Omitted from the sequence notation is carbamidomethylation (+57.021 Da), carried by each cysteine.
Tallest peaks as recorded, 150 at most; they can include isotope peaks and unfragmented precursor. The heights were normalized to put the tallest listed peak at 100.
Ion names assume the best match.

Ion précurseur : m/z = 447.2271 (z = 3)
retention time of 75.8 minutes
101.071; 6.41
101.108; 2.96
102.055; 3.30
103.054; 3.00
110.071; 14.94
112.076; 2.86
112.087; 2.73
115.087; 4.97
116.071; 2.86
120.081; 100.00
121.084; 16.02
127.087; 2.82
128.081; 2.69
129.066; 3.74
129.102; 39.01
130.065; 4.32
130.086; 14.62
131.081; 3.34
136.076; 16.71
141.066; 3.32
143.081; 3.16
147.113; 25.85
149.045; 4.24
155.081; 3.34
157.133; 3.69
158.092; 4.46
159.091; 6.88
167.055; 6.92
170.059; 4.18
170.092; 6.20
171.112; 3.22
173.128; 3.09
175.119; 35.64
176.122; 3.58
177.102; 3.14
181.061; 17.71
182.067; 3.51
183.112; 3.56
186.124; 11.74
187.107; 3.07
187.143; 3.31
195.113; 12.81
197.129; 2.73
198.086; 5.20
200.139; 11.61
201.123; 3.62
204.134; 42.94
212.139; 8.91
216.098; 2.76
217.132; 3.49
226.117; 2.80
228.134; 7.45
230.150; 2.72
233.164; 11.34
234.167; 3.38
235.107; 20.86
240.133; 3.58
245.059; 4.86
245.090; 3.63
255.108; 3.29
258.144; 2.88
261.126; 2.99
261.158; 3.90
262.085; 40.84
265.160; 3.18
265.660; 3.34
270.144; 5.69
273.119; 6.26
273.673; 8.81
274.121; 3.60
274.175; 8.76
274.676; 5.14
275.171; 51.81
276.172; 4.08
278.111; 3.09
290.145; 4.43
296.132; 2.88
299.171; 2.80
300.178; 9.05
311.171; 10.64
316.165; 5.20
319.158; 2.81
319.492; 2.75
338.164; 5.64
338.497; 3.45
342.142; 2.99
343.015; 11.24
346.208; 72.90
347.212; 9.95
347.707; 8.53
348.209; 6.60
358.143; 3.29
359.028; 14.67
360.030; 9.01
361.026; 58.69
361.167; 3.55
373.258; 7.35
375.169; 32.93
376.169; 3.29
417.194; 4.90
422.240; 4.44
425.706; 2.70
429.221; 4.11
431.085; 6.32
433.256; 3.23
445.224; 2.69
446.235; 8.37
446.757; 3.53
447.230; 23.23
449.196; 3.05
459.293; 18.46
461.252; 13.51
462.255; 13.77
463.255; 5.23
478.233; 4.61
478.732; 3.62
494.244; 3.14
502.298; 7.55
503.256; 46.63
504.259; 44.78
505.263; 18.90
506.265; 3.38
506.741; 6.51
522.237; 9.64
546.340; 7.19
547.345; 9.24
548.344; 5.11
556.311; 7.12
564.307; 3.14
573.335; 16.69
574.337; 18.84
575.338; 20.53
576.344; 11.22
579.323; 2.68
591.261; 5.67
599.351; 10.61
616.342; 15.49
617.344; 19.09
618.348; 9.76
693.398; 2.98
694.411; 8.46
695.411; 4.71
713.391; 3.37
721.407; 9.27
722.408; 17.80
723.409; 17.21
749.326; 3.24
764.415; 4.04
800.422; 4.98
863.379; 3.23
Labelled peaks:
  147.113 y1 +K
  204.134 y2 +G
  275.171 y3 +A
  346.208 y4 +A
  459.293 y5 +I
  230.150 y5^2+
  573.335 y6 +N
  262.085 b2 +NM(ox)
  375.169 b3 +L
  522.237 b4 +F
  129.102 y1-H2O
  130.086 y1-NH3
  186.124 y2-H2O
  187.107 y2-NH3
  258.144 y3-NH3
  556.311 y6-NH3
  713.391 y8-H2O
  800.422 y9-H2O
  198.086 b2-CH4SO
  245.059 b2-NH3
  311.171 b3-CH4SO
  358.143 b3-NH3
  591.261 b5-H2O
  749.326 b7-H2O
  863.379 b8-H2O
  494.244 a4
  447.230 parent^3+
  255.108 internal GTN-H2O
  273.119 internal GTN
  299.171 internal NIA
  101.108 Imm-K
  120.081 Imm-F
  121.084 Imm-F iso1
  276.172 y3 iso1
  347.212 y4 iso1
  376.169 b3 iso1
ID: NM(ox)LFSGTNIAAGK
Confidence: very strong, 99%
PTMs: oxidation on M2
Molecular formula: C57H94N16O19S
Calculated monoisotopic mass: 1338.6602 Da
Matched intensity: 40%

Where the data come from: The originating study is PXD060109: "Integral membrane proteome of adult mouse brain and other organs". The specimen is from Mus musculus. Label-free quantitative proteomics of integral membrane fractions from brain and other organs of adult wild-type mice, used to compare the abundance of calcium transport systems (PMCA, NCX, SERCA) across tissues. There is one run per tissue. Sample conditions: genotype: wild type; material: heart; extract: integral membrane fraction (carbonate-extracted); time: adult. The protease used was trypsin.